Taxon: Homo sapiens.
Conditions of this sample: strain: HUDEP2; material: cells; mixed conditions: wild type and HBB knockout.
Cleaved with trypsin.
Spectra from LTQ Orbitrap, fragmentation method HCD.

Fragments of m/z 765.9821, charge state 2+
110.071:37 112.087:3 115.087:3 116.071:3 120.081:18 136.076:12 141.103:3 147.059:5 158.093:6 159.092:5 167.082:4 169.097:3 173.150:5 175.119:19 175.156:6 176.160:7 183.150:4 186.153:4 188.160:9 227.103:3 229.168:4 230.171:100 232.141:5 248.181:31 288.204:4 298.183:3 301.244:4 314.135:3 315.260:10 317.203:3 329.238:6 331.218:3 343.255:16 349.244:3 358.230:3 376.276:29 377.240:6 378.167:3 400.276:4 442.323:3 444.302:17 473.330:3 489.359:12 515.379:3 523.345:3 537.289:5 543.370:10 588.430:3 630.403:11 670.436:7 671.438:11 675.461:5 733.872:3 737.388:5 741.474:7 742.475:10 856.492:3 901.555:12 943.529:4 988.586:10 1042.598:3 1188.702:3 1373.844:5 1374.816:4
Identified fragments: 376.276: y1, 489.359: y2, 588.430: y3, 675.461: y4, 901.555: y6, 988.586: y7, 1188.702: y9, 343.255: b1, 444.302: b2, 543.370: b3, 630.403: b4, 856.492: b6, 943.529: b7, 1042.598: b8, 315.260: a1, 515.379: a3, 314.135: internal-SPE, 230.171: intact tag
Likeliest peptide: (+229.16)-LTVSPESVLK(+229.16), probability 0.99
Modified residues: a TMT 6/10/11-plex tag on the N-terminus and a TMT 6/10/11-plex tag on K10; Chemical formula: C64[13C]8H125N13[15N]2O20; Theoretical neutral mass: 1529.9434 Da; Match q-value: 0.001; Protein's organism: Homo sapiens; Precursor neutral mass: 1529.950 Da; Cleavage: one end was not made by the enzyme